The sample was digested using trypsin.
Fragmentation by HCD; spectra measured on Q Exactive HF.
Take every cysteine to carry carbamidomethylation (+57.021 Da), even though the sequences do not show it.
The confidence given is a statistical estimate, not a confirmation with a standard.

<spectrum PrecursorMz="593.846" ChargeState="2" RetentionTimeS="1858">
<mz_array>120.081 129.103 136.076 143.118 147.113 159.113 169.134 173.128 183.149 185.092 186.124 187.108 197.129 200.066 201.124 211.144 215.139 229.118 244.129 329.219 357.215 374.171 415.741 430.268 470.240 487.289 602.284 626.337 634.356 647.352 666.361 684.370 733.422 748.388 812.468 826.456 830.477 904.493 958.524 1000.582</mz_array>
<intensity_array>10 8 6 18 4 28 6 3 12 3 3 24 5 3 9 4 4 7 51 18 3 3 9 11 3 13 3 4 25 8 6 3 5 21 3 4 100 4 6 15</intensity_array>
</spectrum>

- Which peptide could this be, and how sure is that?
  SVGIPVFGPSVK
Reliability: very high, 99%

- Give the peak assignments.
  120.081 [Imm-F]; 129.103 [y1-H2O]; 147.113 [y1]; 159.113 [a2]; 169.134 [int PV-CO]; 183.149 [int IP-CO]; 185.092 [int PS]; 187.108 [b2]; 197.129 [int PV]; 211.144 [int IP]; 244.129 [b3]; 329.219 [a4]; 357.215 [b4]; 415.741 [y8^2]; 430.268 [y4]; 487.289 [y5]; 634.356 [y6]; 733.422 [y7]; 812.468 [y8-H2O]; 830.477 [y8]; 1000.582 [y10]